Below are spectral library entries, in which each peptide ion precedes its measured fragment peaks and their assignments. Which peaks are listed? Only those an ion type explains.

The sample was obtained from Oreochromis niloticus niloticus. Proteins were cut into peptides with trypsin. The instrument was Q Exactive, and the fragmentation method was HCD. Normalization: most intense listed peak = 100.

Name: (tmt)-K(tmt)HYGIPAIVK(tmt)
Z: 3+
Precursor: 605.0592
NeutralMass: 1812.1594
data:
- [110.07, 46, "H immonium"]
- [136.08, 22, "Y immonium"]
- [230.17, 100, "intact tag"]
- [282.18, 8, "int(IPA)"]
- [294.22, 4, "b1++"]
- [362.75, 16, "b2++"]
- [376.28, 57, "y1+"]
- [444.28, 15, "b3++"]
- [472.79, 50, "b4++"]
- [475.34, 23, "y2+"]
- [529.33, 21, "b5++"]
- [577.85, 3, "b6++"]
- [587.42, 6, "b1+"]
- [588.43, 12, "y3+"]
- [613.38, 8, "b7++"]
- [659.46, 10, "y4+"]
- [669.91, 3, "b8++"]
- [724.49, 3, "b2+"]
- [756.52, 36, "y5+"]
- [926.63, 3, "y7+"]
- [944.57, 6, "b4+"]
- [1029.66, 5, "a5+"]
- [1057.66, 4, "b5+"]
Reliability: 99%

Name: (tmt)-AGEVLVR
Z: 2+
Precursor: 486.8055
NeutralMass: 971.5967
data:
- [112.09, 11, "R-NH3 immonium"]
- [157.11, 3, "y1-H2O+"]
- [158.09, 21, "y1-NH3+"]
- [175.12, 100, "y1+"]
- [185.16, 7, "int(VL-CO)"]
- [187.07, 5, "int(GE)"]
- [213.16, 7, "int(VL)"]
- [229.12, 1, "int(EV)"]
- [230.17, 41, "intact tag"]
- [257.16, 17, "y2-NH3+"]
- [273.21, 7, "a1+"]
- [274.19, 5, "y2+"]
- [286.14, 7, "int(GEV)"]
- [301.21, 8, "b1+"]
- [358.23, 5, "b2+"]
- [370.24, 4, "y3-NH3+"]
- [387.27, 4, "y3+"]
- [399.22, 3, "int(GEVL)"]
- [459.28, 10, "a3+"]
- [477.80, 3, "p-H2O++"]
- [558.35, 13, "a4+"]
- [586.34, 68, "b4+"]
- [615.38, 1, "y5+"]
- [671.43, 7, "a5+"]
- [672.40, 9, "y6+"]
- [699.42, 46, "b5+"]
- [770.49, 3, "a6+"]
- [798.49, 4, "b6+"]
Reliability: 90%

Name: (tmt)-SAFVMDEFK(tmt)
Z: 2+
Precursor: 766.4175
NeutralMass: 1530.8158
data:
- [104.05, 62, "M immonium"]
- [120.08, 14, "F immonium"]
- [230.17, 100, "intact tag"]
- [289.21, 7, "a1+"]
- [317.20, 23, "b1+"]
- [360.24, 5, "a2+"]
- [376.28, 26, "y1+"]
- [388.24, 13, "b2+"]
- [507.31, 6, "a3+"]
- [523.34, 8, "y2+"]
- [535.31, 17, "b3+"]
- [634.38, 10, "b4+"]
- [652.39, 11, "y3+"]
- [880.44, 8, "b6+"]
- [898.45, 8, "y5+"]
Reliability: 99%

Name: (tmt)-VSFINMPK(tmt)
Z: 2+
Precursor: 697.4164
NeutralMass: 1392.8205
data:
- [104.05, 3, "M immonium"]
- [120.08, 37, "F immonium"]
- [207.11, 5, "int(SF-CO)"]
- [228.13, 2, "int(IN)"]
- [230.17, 100, "intact tag"]
- [233.16, 2, "int(FI-CO)"]
- [235.11, 3, "int(SF)"]
- [261.16, 1, "int(FI)"]
- [301.24, 26, "a1+"]
- [329.24, 30, "b1+"]
- [348.19, 1, "int(SFI)"]
- [375.20, 1, "int(FIN)"]
- [376.28, 21, "y1+"]
- [388.27, 3, "a2+"]
- [398.26, 2, "b2-H2O+"]
- [416.27, 22, "b2+"]
- [462.23, 1, "int(SFIN)"]
- [473.33, 73, "y2+"]
- [535.34, 9, "a3+"]
- [545.33, 5, "b3-H2O+"]
- [563.34, 23, "b3+"]
- [586.36, 1, "y3-H2O+"]
- [604.37, 11, "y3+"]
- [648.43, 5, "a4+"]
- [676.42, 15, "b4+"]
- [688.41, 3, "p-H2O++"]
- [688.90, 5, "p-NH3++"]
- [701.39, 2, "y4-NH3+"]
- [718.41, 15, "y4+"]
- [762.47, 4, "a5+"]
- [790.47, 29, "b5+"]
- [831.50, 6, "y5+"]
- [893.51, 5, "a6+"]
- [921.51, 15, "b6+"]
- [978.56, 4, "y6+"]
- [1065.60, 13, "y7+"]
Reliability: 99%

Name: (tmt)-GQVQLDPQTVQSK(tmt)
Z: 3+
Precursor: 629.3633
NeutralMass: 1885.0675
data:
- [101.07, 13, "Q immonium"]
- [230.17, 100, "intact tag"]
- [287.18, 4, "y3-H2O++"]
- [287.19, 4, "b1+"]
- [309.16, 16, "int(PQT-H2O)"]
- [327.17, 9, "int(PQT)"]
- [376.28, 32, "y1+"]
- [415.25, 18, "b2+"]
- [463.31, 31, "y2+"]
- [486.32, 7, "a3+"]
- [514.32, 13, "b3+"]
- [573.36, 3, "y3-H2O+"]
- [574.34, 6, "y3-NH3+"]
- [591.37, 27, "y3+"]
- [642.38, 19, "b4+"]
- [690.44, 8, "y4+"]
- [755.46, 4, "b5+"]
- [791.48, 10, "y5+"]
- [870.49, 46, "b6+"]
Reliability: 99%

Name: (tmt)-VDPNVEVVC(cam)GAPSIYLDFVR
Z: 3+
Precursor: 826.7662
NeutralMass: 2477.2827
data:
- [102.06, 23, "E immonium"]
- [120.08, 12, "F immonium"]
- [133.04, 17, "C(cam) immonium"]
- [136.08, 11, "Y immonium"]
- [141.10, 3, "int(AP-CO)"]
- [157.10, 9, "int(PS-CO)"]
- [158.09, 4, "y1-NH3+"]
- [167.08, 12, "int(PS-H2O)"]
- [169.10, 5, "int(AP)"]
- [173.13, 2, "int(SI-CO)"]
- [175.12, 30, "y1+"]
- [183.11, 4, "int(SI-H2O)"]
- [185.09, 17, "int(PS)"]
- [190.06, 4, "int(C(cam)G-CO)"]
- [201.12, 7, "int(SI)"]
- [212.10, 8, "int(PN)"]
- [218.06, 19, "int(C(cam)G)"]
- [219.15, 3, "int(FV-CO)"]
- [226.12, 11, "int(GAP)"]
- [229.12, 12, "int(VE)"]
- [230.17, 20, "intact tag"]
- [247.14, 2, "int(FV)"]
- [249.16, 3, "int(IY-CO)"]
- [257.16, 5, "y2-NH3+"]
- [260.11, 5, "int(VC(cam))"]
- [263.10, 3, "int(DF)"]
- [274.19, 4, "y2+"]
- [277.15, 5, "int(IY)"]
- [280.17, 10, "int(PSI-H2O)"]
- [289.10, 23, "int(C(cam)GA)"]
- [298.18, 9, "int(PSI)"]
- [301.24, 5, "a1+"]
- [311.17, 2, "int(PNV)"]
- [317.13, 10, "int(VC(cam)G)"]
- [328.18, 14, "int(VEV)"]
- [329.24, 11, "b1+"]
- [376.19, 2, "int(LDF)"]
- [388.17, 3, "int(VC(cam)GA)"]
- [392.18, 6, "int(YLD)"]
- [404.23, 2, "y3-NH3+"]
- [421.26, 41, "y3+"]
- [444.27, 69, "b2+"]
- [461.24, 4, "int(PSIY)"]
- [519.25, 3, "y4-NH3+"]
- [536.28, 7, "y4+"]
- [541.32, 7, "b3+"]
- [555.30, 4, "y9++"]
- [627.37, 4, "a4+"]
- [649.37, 8, "y5+"]
- [655.36, 84, "b4+"]
- [689.35, 4, "int(PSIYLD)"]
- [726.44, 10, "a5+"]
- [754.43, 31, "b5+"]
- [812.43, 19, "y6+"]
- [855.48, 8, "a6+"]
- [866.44, 3, "b6-NH3+"]
- [883.47, 100, "b6+"]
- [925.51, 8, "y7+"]
- [954.54, 6, "a7+"]
- [982.54, 37, "b7+"]
- [1012.54, 13, "y8+"]
- [1081.61, 13, "b8+"]
- [1091.58, 3, "y9-H2O+"]
- [1109.60, 75, "y9+"]
- [1180.63, 6, "y10+"]
- [1237.66, 26, "y11+"]
- [1298.66, 3, "b10+"]
- [1369.70, 3, "b11+"]
- [1380.66, 2, "y12-NH3+"]
- [1397.69, 21, "y12+"]
- [1496.75, 7, "y13+"]
Reliability: 99%